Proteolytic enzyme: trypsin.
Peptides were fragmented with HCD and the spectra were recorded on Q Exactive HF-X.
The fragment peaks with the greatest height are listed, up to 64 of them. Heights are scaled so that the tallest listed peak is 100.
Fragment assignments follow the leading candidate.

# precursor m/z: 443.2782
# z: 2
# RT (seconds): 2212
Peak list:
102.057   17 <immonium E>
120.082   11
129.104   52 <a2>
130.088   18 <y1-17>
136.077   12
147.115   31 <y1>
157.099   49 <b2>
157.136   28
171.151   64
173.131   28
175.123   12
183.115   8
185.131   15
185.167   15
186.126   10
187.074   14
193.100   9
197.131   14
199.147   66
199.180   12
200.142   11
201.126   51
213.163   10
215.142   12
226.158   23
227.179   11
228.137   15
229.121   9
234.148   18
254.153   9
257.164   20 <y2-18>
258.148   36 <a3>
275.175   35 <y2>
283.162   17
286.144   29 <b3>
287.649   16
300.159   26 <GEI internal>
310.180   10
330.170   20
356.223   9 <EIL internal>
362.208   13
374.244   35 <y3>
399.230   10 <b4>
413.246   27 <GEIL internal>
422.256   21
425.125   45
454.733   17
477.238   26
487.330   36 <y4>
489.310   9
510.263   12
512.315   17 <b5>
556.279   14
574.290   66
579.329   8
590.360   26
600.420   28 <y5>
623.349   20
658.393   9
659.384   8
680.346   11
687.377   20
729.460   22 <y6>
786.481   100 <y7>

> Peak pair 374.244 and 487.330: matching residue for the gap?
gap=113.086; residue=leucine or isoleucine (L/I); residue mass=113.084

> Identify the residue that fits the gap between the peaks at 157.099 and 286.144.
Peak-to-peak difference 129.045; matches glutamate (E), residue mass 129.043.

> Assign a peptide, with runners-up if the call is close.
VGEILVQK (confidence 99%)

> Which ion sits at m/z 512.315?
The ion observed at m/z 512.315 is b5. It represents the first 5 residues (VGEIL), charge 1+.